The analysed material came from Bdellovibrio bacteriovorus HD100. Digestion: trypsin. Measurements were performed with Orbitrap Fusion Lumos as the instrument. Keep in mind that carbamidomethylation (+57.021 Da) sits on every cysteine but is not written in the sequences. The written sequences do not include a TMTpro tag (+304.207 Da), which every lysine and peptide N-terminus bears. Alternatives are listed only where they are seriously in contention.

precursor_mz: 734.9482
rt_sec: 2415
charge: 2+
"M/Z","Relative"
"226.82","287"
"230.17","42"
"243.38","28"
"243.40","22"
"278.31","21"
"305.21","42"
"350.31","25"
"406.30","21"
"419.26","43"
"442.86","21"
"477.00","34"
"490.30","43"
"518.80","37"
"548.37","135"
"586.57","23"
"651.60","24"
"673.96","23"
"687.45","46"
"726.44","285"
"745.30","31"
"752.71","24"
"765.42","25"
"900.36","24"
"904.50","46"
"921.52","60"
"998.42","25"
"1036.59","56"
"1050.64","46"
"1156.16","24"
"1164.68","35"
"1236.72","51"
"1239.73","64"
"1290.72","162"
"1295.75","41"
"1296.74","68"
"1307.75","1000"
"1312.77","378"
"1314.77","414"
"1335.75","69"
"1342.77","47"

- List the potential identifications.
  NAFQRPK
ID confidence: 95%

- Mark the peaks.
  305.21: intact tag | 419.26: b1 | 490.30: b2 | 548.37: y2 | 687.45: y3-NH3 | 726.44: precursor-NH3++ | 765.42: b4 | 904.50: b5-NH3 | 921.52: b5 | 1050.64: y6

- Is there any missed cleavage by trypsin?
  Missed cleavages: none.

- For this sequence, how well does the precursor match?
  The deviation from the calculated m/z of 734.9476 is +0.8 ppm.

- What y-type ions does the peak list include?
  y2 and y6.

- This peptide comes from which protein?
  fructose-bisphosphate aldolase (fba, Q6MKP8), residues 282 to 288.